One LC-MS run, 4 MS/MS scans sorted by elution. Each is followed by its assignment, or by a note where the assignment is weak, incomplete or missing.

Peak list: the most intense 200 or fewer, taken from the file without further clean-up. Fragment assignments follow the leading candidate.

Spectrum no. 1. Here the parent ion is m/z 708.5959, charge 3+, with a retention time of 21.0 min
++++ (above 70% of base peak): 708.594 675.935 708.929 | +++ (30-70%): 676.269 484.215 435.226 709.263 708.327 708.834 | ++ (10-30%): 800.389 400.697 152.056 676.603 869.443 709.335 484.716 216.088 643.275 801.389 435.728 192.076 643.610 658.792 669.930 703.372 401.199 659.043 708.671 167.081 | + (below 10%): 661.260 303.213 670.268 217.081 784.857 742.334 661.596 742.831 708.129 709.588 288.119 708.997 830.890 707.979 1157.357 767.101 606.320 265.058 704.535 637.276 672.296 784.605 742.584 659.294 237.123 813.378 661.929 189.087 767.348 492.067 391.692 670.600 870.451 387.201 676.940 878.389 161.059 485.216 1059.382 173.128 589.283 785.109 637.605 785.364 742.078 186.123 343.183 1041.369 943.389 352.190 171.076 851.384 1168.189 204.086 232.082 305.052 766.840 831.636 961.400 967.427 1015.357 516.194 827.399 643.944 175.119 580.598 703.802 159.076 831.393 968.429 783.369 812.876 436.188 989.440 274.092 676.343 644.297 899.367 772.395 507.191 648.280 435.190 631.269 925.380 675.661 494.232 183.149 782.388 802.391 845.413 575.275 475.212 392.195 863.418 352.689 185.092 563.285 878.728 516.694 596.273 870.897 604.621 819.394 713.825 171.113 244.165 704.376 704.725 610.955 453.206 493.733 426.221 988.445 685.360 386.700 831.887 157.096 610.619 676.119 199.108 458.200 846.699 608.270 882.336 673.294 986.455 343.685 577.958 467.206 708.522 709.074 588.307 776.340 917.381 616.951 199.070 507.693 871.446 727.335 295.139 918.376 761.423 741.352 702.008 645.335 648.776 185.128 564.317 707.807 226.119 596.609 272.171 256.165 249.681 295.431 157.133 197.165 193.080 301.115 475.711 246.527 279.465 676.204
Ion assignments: b2-H2O 171.08 | b2 189.09 | y2 303.21 | y6-H2O++ 343.18 | y6-H2O++ 13C 343.69 | y6++ 352.19 | y6++ 13C 352.69 | y7-H3PO4++ 386.70 | y8-H3PO4++ 435.23 | y8-H3PO4++ 13C 435.73 | y8-H2O++ 475.21 | y8-H2O++ 13C 475.71 | y8++ 484.22 | y8++ 13C 484.72 | y8++ 13C2 485.22 | y5-H2O 588.31 | y10++ 589.28 | y5 606.32 | int PIPS[+79.9663]PT 673.29 | prec-H3PO4+++ 675.94 | prec-H3PO4+++ 13C 676.27 | prec-H3PO4+++ 13C2 676.60 | prec-H3PO4+++ 13C3 676.94 | y6-H2O 685.36 | y6 703.37 | y6 13C 704.38 | prec+++ 708.59 | prec+++ 13C 708.93 | prec+++ 13C2 709.26 | y7-H3PO4 772.40 | y8-H3PO4 869.44 | y8-H3PO4 13C 870.45 | y8-H3PO4 13C2 871.45 | y8 967.43 | y8 13C 968.43 | b9-H3PO4 1059.38 | b9 1157.36
Interpretation: TSS[+79.9663]KES[+79.9663]S[+79.9663]PIPS[+79.9663]PTSDRK
P(correct): 0.35
Alternatives: TS[+79.9663]SKES[+79.9663]S[+79.9663]PIPS[+79.9663]PTSDRK (0.10); T[+79.9663]SSKES[+79.9663]S[+79.9663]PIPS[+79.9663]PTSDRK (0.10); T[+79.9663]SS[+79.9663]KESS[+79.9663]PIPS[+79.9663]PTSDRK (0.05)
Positional isomers that this scan does not fully resolve.

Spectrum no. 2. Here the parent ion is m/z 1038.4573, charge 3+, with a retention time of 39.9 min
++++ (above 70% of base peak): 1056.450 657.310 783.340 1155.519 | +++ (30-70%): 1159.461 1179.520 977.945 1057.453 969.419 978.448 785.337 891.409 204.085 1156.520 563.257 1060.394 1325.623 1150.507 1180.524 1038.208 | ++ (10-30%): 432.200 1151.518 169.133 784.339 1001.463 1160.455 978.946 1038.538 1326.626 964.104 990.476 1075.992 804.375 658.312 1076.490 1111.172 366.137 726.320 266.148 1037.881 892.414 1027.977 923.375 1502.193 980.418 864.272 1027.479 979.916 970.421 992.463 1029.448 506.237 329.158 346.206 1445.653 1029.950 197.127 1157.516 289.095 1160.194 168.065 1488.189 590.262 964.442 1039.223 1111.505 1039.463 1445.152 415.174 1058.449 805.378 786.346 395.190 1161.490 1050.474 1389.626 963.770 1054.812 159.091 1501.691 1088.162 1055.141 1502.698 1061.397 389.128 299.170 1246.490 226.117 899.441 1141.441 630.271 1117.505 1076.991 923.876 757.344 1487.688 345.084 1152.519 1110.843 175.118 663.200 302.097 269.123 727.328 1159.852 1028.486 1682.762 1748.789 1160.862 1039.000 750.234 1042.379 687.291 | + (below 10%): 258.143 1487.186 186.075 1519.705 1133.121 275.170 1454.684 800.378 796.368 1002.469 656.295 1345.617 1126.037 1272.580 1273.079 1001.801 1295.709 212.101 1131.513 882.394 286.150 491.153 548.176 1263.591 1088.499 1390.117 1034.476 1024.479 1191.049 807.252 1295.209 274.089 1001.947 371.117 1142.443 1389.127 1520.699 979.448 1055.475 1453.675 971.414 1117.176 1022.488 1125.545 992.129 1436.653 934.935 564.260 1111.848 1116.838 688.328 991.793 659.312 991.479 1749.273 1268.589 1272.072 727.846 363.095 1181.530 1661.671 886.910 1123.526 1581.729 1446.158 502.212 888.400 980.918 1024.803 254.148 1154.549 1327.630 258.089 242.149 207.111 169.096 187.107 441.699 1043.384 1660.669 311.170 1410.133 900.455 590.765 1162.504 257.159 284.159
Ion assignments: Imm-W 159.09 | int GGP 212.10 | int GPV 254.15 | y2-H2O 257.16 | y2-NH3 258.14 | y2 275.17 | int GC[+57.0215]A 289.10 | int LQG 299.17 | int N[+0.9840]GE 302.10 | int GGPV 311.17 | b3-H2O 345.08 | y3 346.21 | b3 363.10 | int SN[+0.9840]GE 389.13 | b4 491.15 | y4 506.24 | b5 548.18 | y5 563.26 | y5 13C 564.26 | b6 663.20 | y6 726.32 | y6 13C 727.33 | b7 750.23 | y7 783.34 | y7 13C 784.34 | b8 807.25 | b9 864.27 | y8 969.42 | y8 13C 970.42 | y18++ 977.95 | y18++ 13C 978.45 | y18++ 13C2 978.95 | y18++ 13C3 979.45 | y19++ 1027.48 | y19++ 13C 1027.98 | y19++ 13C2 1028.49 | b11-H2O 1042.38 | b11-H2O 13C 1043.38 | y9 1056.45 | y9 13C 1057.45 | y9 13C2 1058.45 | b11 1060.39 | b11 13C 1061.40 | y21++ 1125.55 | y21++ 13C 1126.04 | b12-H2O 1141.44 | b12-H2O 13C 1142.44 | y10 1155.52 | y10 13C 1156.52 | y10 13C2 1157.52 | b12 1159.46 | b12 13C 1160.46 | b13 1246.49 | y12 1325.62 | y12 13C 1326.63 | y12 13C2 1327.63 | y13-NH3 1436.65 | y13 1453.68 | y13 13C 1454.68 | b17 1660.67 | b17 13C 1661.67
Interpretation: DSC[+57.0215]QGDSGGPVVSN[+0.9840]GELQGIVSWGYGC[+57.0215]AQK
P(correct): 0.98
Mods: carbamidomethylation on C3, deamidation on N14 and carbamidomethylation on C27

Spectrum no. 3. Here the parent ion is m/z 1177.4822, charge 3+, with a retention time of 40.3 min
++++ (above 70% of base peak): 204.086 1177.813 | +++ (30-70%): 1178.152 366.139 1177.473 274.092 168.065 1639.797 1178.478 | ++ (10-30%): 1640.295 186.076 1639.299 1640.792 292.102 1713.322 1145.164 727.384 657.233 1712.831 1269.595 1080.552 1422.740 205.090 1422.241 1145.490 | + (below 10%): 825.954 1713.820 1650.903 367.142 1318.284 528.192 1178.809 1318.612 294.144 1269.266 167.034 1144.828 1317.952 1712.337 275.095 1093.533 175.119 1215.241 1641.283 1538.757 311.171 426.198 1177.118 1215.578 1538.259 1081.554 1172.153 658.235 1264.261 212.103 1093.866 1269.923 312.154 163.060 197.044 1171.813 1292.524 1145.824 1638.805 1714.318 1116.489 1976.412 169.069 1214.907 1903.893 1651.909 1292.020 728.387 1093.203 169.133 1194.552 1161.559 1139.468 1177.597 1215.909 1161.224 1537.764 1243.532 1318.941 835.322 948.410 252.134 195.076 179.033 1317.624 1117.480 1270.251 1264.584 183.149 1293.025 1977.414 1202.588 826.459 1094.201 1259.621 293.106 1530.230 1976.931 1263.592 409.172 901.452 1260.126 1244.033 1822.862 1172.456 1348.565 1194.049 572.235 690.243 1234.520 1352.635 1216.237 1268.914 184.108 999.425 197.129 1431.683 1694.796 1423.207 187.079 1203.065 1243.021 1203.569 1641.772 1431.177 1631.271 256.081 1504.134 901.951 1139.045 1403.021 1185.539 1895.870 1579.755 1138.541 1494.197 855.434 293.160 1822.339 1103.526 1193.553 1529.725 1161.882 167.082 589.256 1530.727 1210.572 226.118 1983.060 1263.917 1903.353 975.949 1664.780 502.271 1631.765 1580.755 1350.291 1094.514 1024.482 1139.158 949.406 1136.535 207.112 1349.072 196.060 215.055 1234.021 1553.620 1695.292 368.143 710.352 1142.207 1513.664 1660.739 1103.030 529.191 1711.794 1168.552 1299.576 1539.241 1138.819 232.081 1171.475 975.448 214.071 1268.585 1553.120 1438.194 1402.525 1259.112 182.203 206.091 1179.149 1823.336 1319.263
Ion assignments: y1 175.12 | a2 184.11 | b2-NH3 195.08 | b2 212.10 | b3-H2O 293.16 | b3-NH3 294.14 | b3 311.17 | b4-NH3 409.17 | b4 426.20 | y4 502.27 | b5-NH3 572.24 | b5 589.26 | y6-NH3 710.35 | y6 727.38 | y6 13C 728.39 | b7 835.32 | y7 855.43 | b8 948.41 | b8 13C 949.41 | y17++ 999.43 | y9 1080.55 | y9 13C 1081.55 | y29+++ 1139.47 | prec-H3PO4+++ 1144.83 | prec-H3PO4+++ 13C 1145.16 | prec-H3PO4+++ 13C2 1145.49 | prec-H3PO4+++ 13C3 1145.82 | prec-H2O+++ 1171.48 | prec-NH3+++ 1171.81 | prec-NH3+++ 13C 1172.15 | y22-H3PO4++ 1243.02 | y22-H3PO4++ 13C 1243.53 | y22-H3PO4++ 13C2 1244.03 | y22++ 1292.02 | y22++ 13C 1292.52 | y22++ 13C2 1293.03 | y23-H3PO4++ 1299.58 | y23++ 1348.57 | y23++ 13C 1349.07 | b24++ 1402.53 | b24++ 13C 1403.02 | y26-H3PO4++ 1504.13 | y26++ 1553.12 | y26++ 13C 1553.62
Interpretation: NPVDYMDLPFSSS[+79.9663]PSRS[+79.9663]ATAS[+79.9663]PQQPQAQQR
P(correct): 0.20
Alternatives: NPVDYMDLPFSSS[+79.9663]PS[+79.9663]RSATAS[+79.9663]PQQPQAQQR (0.15); NPVDYMDLPFSSS[+79.9663]PSRSAT[+79.9663]AS[+79.9663]PQQPQAQQR (0.15); NPVDYMDLPFS[+79.9663]SSPSRS[+79.9663]ATAS[+79.9663]PQQPQAQQR (0.05)
Positional isomers that this scan does not fully resolve.

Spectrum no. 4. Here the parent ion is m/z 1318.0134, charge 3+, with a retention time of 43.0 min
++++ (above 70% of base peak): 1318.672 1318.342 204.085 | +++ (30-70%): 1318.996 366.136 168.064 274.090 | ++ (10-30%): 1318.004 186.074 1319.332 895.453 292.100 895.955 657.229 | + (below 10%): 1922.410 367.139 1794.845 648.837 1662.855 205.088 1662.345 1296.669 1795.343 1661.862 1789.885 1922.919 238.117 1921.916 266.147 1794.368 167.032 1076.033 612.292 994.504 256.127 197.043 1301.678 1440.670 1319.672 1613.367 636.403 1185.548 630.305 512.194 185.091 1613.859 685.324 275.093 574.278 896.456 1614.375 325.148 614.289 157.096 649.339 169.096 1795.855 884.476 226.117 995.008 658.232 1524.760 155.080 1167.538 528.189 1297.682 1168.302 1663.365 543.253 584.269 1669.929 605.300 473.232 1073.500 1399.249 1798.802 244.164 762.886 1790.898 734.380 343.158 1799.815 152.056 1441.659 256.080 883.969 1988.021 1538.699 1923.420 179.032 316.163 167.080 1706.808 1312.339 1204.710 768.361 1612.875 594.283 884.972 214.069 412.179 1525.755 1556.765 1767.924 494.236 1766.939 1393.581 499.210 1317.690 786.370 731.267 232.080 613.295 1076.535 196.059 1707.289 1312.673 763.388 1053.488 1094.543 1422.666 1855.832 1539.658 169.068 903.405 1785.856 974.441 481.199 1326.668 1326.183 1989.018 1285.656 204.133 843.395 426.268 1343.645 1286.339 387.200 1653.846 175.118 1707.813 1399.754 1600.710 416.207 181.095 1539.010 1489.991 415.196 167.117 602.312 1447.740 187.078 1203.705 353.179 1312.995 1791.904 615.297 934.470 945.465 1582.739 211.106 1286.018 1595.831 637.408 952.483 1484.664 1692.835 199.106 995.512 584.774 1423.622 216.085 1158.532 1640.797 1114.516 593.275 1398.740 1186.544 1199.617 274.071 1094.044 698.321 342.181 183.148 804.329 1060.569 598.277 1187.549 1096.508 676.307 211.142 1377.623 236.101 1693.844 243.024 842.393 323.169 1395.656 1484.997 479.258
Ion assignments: a2 157.10 | b2-H2O 167.08 | b2 185.09 | b3-H2O 238.12 | y2 244.16 | b3 256.13 | b4-H2O 325.15 | b4 343.16 | b5-H2O 412.18 | y4-H3PO4 426.27 | b6-H2O 499.21 | a7 602.31 | b7-H2O 612.29 | b7-H2O 13C 613.30 | b7 630.31 | y6-H3PO4 636.40 | y6-H3PO4 13C 637.41 | y6 734.38 | y17++ 883.97 | y17++ 13C 884.48 | y17++ 13C2 884.97 | b10 945.47 | y12-H3PO4 1203.71 | y12-H3PO4 13C 1204.71 | y12 1301.68 | prec-NH3+++ 1312.34 | prec-NH3+++ 13C 1312.67 | prec+++ 1318.00 | prec+++ 13C 1318.34 | prec+++ 13C2 1318.67 | prec+++ 13C3 1319.00 | y28-H3PO4++ 1398.74 | y28-H3PO4++ 13C 1399.25 | y28-H3PO4++ 13C2 1399.75 | y28++ 1447.74 | y32-H3PO4++ 1612.88 | y32-H3PO4++ 13C 1613.37 | y32-H3PO4++ 13C2 1613.86 | y32++ 1661.86 | y17 1766.94
Interpretation: SPASSSLPAFLPTTHSPPGPQQPPASLPGLTAQPLLS[+79.9663]PK
P(correct): 0.55

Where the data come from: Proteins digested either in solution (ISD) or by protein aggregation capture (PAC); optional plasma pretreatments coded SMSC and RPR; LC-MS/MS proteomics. The protein sample was treated with trypsin for digestion. The method of fragmentation was HCD.